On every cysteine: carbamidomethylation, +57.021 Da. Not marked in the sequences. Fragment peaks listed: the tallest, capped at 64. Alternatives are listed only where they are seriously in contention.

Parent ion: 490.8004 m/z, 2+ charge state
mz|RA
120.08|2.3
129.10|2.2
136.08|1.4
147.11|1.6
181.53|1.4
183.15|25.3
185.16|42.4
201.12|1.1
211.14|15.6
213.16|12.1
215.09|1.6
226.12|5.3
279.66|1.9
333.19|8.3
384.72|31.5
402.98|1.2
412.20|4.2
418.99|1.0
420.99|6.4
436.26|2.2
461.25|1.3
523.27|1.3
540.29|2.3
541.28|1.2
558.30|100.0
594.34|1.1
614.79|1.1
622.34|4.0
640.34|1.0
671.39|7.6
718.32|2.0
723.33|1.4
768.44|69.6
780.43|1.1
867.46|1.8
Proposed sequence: VIPLPQWK (99%)
PTMs: none
Calculated monoisotopic mass: 979.5855 Da
Precursor mass error: +0.8 ppm
Intensity explained: 93%
Bonds covered: 6 of 7
Precursor neutral mass: 979.586 Da
Assigned peaks: 129.10 y1-H2O, 147.11 y1, 183.15 int. IP-CO, 185.16 a2, 211.14 int. IP, 213.16 b2, 226.12 int. PQ, 279.66 y4^2, 333.19 y2, 384.72 y6^2, 412.20 int. PQW, 436.26 int. PLPQ, 461.25 y3, 540.29 y4-H2O, 541.28 y4-NH3, 558.30 y4, 622.34 int. PLPQW, 671.39 y5, 768.44 y6

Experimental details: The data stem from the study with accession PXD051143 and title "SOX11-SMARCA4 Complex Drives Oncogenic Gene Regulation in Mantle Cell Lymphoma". Species: Homo sapiens. Sample conditions: strain: JVM2; material: nuclear protein extract; genotype: BioID2 only (control); treatment: doxycycline 0.1 ug/mL and biotin 50 uM; time: 24 h; extract: streptavidin pull-down of biotinylated proteins. Proteins were cut into peptides with trypsin. The mass spectrometer used was Orbitrap Fusion Lumos, with HCD as the fragmentation method.